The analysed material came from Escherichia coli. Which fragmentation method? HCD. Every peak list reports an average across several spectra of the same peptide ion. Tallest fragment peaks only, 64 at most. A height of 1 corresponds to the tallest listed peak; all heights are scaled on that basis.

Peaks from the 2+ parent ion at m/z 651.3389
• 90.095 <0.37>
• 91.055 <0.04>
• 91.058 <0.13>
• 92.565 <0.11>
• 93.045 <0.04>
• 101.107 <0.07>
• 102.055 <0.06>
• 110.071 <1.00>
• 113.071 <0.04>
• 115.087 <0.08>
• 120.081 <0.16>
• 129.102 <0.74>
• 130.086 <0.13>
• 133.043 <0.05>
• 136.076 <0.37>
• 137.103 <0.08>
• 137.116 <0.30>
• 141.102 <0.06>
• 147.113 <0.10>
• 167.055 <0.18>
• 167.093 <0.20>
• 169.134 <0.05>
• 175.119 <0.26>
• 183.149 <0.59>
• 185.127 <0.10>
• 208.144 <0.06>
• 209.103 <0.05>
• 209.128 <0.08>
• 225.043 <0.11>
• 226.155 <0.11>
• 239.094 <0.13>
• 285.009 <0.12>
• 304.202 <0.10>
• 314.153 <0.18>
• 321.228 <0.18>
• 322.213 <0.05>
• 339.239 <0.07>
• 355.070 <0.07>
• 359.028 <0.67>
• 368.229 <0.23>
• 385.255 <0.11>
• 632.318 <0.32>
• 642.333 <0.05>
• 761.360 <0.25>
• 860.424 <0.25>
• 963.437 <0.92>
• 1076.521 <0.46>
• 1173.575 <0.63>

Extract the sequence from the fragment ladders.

The precursor, m/z 651.3389 with charge state 2+, has neutral mass 1300.663 Da.

y series, C-terminal end first, starting from the mass of water plus a proton (19.018):
y1 175.119: +156.101 = R
y3 385.255: +210.136 = tentatively L/I + P, order unknown
y ion 632.318: +247.063 = an unassigned stretch
y ion 761.360: +129.042 = E
y ion 860.424: +99.064 = V
y ion 963.437: +103.013 = C
y ion 1076.521: +113.084 = L/I
y ion 1173.575: +97.054 = P
Whole peptide (MH+) minus the last y ion: 128.10 = K

The b ions, taken from the N-terminus, build up from a proton (1.007):
b2 226.155: +225.148 = tentatively K + P, order unknown
b3 339.239: +113.084 = L/I

Combined: KPLCVE[247.063][210.136]R. These steps give only the mass of each gap. Mass does not tell L from I, so L stands for either.

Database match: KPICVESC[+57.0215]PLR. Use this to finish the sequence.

- SC[+57.0215]: calculated 247.063, observed 247.063
- PL: calculated 210.137, observed 210.136
Peptide mass: 1300.663 Da (calculated).

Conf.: 99%
Ions assigned:
  175.119 y1
  385.255 y3
  632.318 y5
  761.360 y6
  860.424 y7
  963.437 y8
  1076.521 y9
  1173.575 y10
  226.155 b2
  339.239 b3
  368.229 y3-17
  208.144 b2-18
  209.128 b2-17
  321.228 b3-18
  322.213 b3-17
  101.107 a1
  642.333 precursor-18^2+
  314.153 int(PIC)
  102.055 E immonium
  133.043 C(cam) immonium